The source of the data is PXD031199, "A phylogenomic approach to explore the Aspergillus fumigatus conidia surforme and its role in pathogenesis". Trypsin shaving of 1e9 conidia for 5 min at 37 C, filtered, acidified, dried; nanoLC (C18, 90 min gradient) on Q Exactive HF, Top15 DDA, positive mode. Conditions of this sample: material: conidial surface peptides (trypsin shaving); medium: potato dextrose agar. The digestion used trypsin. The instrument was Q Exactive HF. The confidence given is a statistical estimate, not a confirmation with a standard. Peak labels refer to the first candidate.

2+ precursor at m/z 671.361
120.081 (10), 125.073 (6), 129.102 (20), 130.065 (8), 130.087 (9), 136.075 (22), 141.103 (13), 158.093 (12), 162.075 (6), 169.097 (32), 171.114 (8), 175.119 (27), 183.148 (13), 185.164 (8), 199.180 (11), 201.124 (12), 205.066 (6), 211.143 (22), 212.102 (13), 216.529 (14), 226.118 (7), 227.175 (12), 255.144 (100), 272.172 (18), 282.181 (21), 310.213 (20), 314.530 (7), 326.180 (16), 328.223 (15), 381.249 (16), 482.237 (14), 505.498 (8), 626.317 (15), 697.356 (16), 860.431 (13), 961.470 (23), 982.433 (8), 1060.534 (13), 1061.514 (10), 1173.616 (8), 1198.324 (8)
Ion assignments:
136.075	immonium Y
141.103	a(2)+
158.093	y(1)-NH3+
169.097	b(2)+
175.119	y(1)+
226.118	int PAG
282.181	b(3)+
310.213	int PLV
381.249	b(4)+
626.317	y(6)+
697.356	y(7)+
860.431	y(8)+
961.470	y(9)+
1060.534	y(10)+
1173.616	y(11)+
Top hit: APLVTYAPAGPER, confident
Modified residues: none; Matched intensity: 41%; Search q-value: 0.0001; Protein match: FAD-dependent oxygenase, putative (AFUA_3G00840, Q4WFW0); Residues whose order the peaks leave open: A1-P2, P8-E12